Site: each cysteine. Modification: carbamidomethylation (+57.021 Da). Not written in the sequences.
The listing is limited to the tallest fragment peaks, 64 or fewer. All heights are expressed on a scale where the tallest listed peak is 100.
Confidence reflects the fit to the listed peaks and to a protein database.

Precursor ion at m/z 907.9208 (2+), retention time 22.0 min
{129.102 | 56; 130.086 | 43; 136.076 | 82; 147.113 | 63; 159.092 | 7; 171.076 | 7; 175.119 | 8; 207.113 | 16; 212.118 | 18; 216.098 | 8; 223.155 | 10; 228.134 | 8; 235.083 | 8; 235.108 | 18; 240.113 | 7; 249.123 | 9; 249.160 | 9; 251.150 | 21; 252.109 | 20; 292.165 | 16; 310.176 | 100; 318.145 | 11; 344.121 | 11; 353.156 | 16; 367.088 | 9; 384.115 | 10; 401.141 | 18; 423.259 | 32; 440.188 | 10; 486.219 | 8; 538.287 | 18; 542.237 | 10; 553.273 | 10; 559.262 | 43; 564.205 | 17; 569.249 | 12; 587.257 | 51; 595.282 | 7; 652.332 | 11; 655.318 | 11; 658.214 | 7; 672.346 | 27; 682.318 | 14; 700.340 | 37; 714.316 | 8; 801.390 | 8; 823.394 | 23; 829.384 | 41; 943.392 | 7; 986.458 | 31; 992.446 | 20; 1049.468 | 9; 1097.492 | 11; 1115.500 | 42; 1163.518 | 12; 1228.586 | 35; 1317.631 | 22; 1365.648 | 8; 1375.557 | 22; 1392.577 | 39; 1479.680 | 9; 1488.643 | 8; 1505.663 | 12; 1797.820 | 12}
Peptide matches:
- FSTNHLEYGNNDLYK, probability 0.99
Modifications: none | Mass error: -0.0 ppm | Cleavages seen: 13 of 14 | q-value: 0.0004 | Protein's organism: Plasmodium falciparum | Order not fixed by the main ion series: F1-S2
Matched peaks: 129.102 = y1-18, 130.086 = y1-17, 136.076 = imm(Y), 147.113 = y1, 207.113 = a2, 216.098 = int(TN), 223.155 = int(HL-28), 235.108 = b2, 251.150 = int(HL), 252.109 = int(NH), 292.165 = y2-18, 310.176 = y2, 318.145 = b3-18, 344.121 = int(NND), 353.156 = int(TNH), 401.141 = int(GNND), 423.259 = y3, 440.188 = int(STNH), 538.287 = y4, 559.262 = a5, 569.249 = b5-18, 587.257 = b5, 652.332 = y5, 672.346 = a6, 700.340 = b6, 801.390 = a7, 823.394 = y7, 829.384 = b7, 986.458 = y8, 992.446 = b8, 1049.468 = b9, 1097.492 = y9-18, 1115.500 = y9, 1163.518 = b10, 1228.586 = y10, 1365.648 = y11, 1375.557 = b12-17, 1392.577 = b12, 1479.680 = y12, 1488.643 = b13-17, 1505.663 = b13

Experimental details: The sample was sourced from Plasmodium falciparum 3D7. Sample details: strain: 3D7; genotype: PfMed31 HA-tagged; treatment: bait: PfMed31-HA. Enzyme used for proteolysis: trypsin. Analysis was carried out on Q Exactive.